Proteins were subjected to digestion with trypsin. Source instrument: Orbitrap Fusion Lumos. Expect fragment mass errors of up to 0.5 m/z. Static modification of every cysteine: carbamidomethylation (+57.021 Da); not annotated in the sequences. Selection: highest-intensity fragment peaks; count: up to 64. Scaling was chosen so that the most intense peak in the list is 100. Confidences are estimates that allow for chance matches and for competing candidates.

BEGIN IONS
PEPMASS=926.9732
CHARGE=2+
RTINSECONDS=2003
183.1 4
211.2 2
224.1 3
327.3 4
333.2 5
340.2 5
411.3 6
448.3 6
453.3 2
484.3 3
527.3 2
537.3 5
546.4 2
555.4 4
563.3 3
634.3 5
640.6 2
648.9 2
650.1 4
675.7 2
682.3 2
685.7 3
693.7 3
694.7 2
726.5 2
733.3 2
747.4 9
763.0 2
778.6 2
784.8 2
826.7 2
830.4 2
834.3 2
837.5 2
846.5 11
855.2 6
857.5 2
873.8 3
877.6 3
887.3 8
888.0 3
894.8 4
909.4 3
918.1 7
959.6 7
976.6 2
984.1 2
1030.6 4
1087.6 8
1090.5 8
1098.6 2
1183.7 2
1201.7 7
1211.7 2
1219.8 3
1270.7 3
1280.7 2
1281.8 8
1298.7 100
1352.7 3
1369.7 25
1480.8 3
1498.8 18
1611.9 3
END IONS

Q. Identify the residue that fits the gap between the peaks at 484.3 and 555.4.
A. Observed 71.1, residue mass 71.0, matched to alanine (A).

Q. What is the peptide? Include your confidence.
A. {"GSPIEAPNGAIVLADDTGR": 0.99}

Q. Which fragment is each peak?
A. {"224.1": "b3-H2O", "327.3": "a4", "333.2": "y3", "448.3": "y4", "484.3": "b5", "527.3": "a6", "537.3": "b6-H2O", "546.4": "y5-NH3", "555.4": "b6", "563.3": "y5", "650.1": "y13²⁺", "685.7": "y14²⁺", "747.4": "y7", "846.5": "y8", "855.2": "y17²⁺", "918.1": "prec-H2O²⁺", "959.6": "y9", "1030.6": "y10", "1087.6": "y11", "1183.7": "y12-H2O", "1219.8": "b13", "1280.7": "y13-H2O", "1281.8": "y13-NH3", "1298.7": "y13", "1352.7": "y14-NH3", "1369.7": "y14", "1480.8": "y15-H2O", "1498.8": "y15", "1611.9": "y16"}